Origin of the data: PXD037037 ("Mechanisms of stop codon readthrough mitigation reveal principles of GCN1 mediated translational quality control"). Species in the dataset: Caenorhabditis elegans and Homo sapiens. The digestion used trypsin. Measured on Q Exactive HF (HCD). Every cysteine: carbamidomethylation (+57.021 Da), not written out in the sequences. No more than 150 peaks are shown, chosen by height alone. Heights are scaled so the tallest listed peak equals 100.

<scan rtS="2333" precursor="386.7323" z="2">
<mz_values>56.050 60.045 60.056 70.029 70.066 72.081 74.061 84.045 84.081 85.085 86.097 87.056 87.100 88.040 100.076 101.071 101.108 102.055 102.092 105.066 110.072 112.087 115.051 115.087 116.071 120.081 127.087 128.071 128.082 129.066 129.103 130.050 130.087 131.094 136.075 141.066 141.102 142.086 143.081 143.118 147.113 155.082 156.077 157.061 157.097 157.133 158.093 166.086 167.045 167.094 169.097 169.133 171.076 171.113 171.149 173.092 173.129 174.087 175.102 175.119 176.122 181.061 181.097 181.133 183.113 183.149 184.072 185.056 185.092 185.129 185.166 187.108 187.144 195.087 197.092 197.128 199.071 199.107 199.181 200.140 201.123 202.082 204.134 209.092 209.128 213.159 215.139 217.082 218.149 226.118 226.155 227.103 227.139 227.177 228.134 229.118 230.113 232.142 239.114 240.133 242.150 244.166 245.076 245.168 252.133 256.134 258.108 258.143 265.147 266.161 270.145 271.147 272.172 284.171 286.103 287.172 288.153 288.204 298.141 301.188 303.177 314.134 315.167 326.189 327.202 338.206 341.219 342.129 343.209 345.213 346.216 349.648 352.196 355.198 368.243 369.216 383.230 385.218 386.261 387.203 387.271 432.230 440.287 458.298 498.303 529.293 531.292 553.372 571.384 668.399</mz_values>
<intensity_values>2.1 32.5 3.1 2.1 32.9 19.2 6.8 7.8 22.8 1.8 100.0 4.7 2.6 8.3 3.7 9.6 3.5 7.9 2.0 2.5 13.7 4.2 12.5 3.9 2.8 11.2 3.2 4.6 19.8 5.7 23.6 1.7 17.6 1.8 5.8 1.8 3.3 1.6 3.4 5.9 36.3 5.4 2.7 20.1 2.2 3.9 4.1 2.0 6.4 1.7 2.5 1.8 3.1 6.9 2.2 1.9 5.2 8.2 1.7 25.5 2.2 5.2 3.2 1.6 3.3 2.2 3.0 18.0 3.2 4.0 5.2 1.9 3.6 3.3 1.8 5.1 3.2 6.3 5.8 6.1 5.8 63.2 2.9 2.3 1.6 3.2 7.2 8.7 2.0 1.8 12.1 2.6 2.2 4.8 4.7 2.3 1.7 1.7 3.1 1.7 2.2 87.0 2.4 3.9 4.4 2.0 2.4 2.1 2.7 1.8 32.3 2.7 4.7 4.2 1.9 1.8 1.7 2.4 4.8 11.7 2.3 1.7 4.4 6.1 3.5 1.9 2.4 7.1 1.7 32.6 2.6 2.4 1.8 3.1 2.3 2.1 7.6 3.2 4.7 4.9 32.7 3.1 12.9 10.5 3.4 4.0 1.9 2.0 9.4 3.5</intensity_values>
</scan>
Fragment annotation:
mz,ion
147.113,y1
244.166,y2
345.213,y3
458.298,y4
571.384,y5
202.082,b2
315.167,b3
529.293,b5
129.103,y1-H2O
130.087,y1-NH3
226.155,y2-H2O
227.139,y2-NH3
327.202,y3-H2O
440.287,y4-H2O
553.372,y5-H2O
668.399,y6-NH3
184.072,b2-H2O
185.056,b2-NH3
298.141,b3-NH3
60.045,a1
174.087,a2
287.172,a3
171.113,internal TP-CO
181.097,internal TP-H2O
187.144,internal LT-CO
197.128,internal LT-H2O
199.107,internal TP
199.181,internal IL-CO
200.140,internal NI-CO
215.139,internal LT
227.177,internal IL
228.134,internal NI
341.219,internal NIL
70.066,P immonium
74.061,T immonium
84.081,K-NH3 immonium
86.097,L/I immonium
87.056,N immonium
101.108,K immonium
85.085,K-NH3 immonium 13C
87.100,L/I immonium 13C
245.168,y2 13C
346.216,y3 13C
Peptide call: SNILTPK [98%]
Precursor mass error: +1.3 ppm; Bonds covered: 5 of 6; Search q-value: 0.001; Source protein: glutamate synthase (NADH) (CELE_W07E11.1, K8F7V7); Position in protein: 2115-2121; Taxon: Caenorhabditis elegans